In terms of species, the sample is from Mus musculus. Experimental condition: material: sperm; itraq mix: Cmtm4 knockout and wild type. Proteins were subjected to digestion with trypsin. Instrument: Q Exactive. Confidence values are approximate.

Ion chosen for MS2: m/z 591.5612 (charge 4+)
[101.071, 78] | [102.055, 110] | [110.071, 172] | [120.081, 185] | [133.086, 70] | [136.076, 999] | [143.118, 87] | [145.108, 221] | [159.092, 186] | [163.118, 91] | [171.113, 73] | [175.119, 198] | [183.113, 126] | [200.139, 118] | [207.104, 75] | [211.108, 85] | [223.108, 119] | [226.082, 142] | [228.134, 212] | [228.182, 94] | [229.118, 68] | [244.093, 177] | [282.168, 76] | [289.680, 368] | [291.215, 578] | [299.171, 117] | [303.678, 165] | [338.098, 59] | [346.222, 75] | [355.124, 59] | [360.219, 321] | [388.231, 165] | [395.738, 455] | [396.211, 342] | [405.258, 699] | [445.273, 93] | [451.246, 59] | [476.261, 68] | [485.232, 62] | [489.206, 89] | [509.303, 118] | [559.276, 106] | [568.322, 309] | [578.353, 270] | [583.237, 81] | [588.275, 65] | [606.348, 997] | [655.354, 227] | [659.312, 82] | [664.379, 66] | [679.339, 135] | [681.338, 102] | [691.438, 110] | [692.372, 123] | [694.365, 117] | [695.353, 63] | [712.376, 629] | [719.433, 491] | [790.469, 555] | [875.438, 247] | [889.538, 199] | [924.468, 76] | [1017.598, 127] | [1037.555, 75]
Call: (itraq4)-HGGPIIAVQVENEYGSYNK(itraq4) (0.99)
PTMs: an iTRAQ 4-plex tag on the N-terminus and an iTRAQ 4-plex tag on K19
Molecular formula: C100[13C]6H163N27[15N]2O32
Backbone bonds with an ion: 13 of 18
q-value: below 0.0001
Organism: Mus musculus
Neutral mass: 2362.216 Da
Order not fixed by the main ion series: P4-I5, V10-E13
Peaks accounted for:
101.071 Imm-Q
102.055 Imm-E
110.071 Imm-H
136.076 Imm-Y
143.118 int. AV-CO
145.108 cleaved tag
171.113 int. AV
200.139 int. VQ-CO
211.108 int. VE-H2O
226.082 int. EN-H2O
228.134 int. VQ
229.118 int. VE
244.093 int. EN
282.168 b1
291.215 y1
299.171 int. AVQ
303.678 b5²⁺
360.219 b6²⁺
388.231 y2-NH3
395.738 b7²⁺
396.211 b3
405.258 y2
445.273 b8²⁺
509.303 b9²⁺
568.322 y3
578.353 a5
606.348 b5
655.354 y4
691.438 a6
694.365 y5-H2O
695.353 y5-NH3
712.376 y5
719.433 b6
790.469 b7
875.438 y6
889.538 b8
1017.598 b9